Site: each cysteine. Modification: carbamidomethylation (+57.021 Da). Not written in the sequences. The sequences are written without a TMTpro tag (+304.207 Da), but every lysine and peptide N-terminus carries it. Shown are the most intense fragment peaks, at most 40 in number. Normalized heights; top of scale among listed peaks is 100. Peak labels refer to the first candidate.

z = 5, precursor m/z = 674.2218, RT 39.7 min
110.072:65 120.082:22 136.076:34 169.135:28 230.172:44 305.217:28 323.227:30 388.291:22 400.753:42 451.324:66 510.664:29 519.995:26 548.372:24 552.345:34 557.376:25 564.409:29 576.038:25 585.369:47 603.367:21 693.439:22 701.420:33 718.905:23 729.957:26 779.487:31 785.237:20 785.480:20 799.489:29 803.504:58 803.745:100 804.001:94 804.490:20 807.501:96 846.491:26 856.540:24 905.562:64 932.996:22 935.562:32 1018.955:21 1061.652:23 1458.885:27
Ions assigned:
y1	451.32
y2	564.41
y3	693.44
y7	1061.65
y12^2	807.50
y14^2	905.56
y18^3	856.54
b4^2	400.75
b7	1458.89
b7^2	729.96
b8^2	779.49
b8^3	520.00
b9^3	552.35
b10^3	585.37
b2-NH3	557.38
tag ion	305.22
Proposed peptide: RIPEPEKVPVPTVVRPSALELK
Certainty: 90%
Other possibilities: none found
Modifications: only the fixed ones
Elemental formula: C136[13C]21H267N33[15N]6O40
Explained intensity: 42%
Bonds covered: 9 of 21
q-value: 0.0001
Organism: Mus musculus
Observed mass: 3366.073 Da
Residues whose order the peaks leave open: R1-E4, P5-K7, P11-R15, P16-L19

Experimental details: This sample is of Mus musculus origin. Conditions of this sample: material: medial prefrontal cortex. The proteins had been digested by trypsin. These spectra were measured on Orbitrap Fusion Lumos.